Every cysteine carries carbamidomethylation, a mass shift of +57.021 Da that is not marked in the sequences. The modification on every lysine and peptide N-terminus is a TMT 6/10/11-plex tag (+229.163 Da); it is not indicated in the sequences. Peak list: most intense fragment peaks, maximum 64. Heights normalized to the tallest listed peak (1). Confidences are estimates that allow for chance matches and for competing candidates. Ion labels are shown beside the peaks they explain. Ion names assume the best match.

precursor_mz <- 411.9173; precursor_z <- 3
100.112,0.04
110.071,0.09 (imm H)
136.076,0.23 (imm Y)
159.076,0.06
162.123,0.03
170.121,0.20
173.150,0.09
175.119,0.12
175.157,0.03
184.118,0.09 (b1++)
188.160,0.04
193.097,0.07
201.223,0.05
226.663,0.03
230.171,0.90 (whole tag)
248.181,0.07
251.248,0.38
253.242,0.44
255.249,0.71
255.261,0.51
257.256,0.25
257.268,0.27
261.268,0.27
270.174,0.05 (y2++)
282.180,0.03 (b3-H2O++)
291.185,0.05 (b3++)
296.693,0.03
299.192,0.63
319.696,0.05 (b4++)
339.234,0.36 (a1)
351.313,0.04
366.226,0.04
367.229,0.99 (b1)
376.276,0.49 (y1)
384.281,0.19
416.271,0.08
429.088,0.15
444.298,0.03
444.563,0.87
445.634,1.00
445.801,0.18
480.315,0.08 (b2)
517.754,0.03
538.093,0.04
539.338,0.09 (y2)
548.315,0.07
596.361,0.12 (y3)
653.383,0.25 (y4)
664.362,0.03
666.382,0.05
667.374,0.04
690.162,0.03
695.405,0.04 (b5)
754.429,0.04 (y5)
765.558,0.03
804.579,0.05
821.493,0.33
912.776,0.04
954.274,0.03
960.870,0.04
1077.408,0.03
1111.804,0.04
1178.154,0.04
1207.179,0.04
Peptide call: HITGGYK
Confidence: 99%
Could also be: none
Modifications: only the fixed ones
Formula: C51[13C]8H94N12[15N]2O14
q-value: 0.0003
Observed mass: 1232.730 Da

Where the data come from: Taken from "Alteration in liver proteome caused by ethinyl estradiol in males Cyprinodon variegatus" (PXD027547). In terms of species, the sample is from Cyprinodon variegatus. Sample details: run type: fraction series; material: liver; sex: male; TMT mix: 5 ethinyl estradiol 100 ng/L pools and 5 solvent control (DMSO) pools; time: 7 days exposure. Digest: trypsin. Mass spectrometer used: LTQ Orbitrap Elite.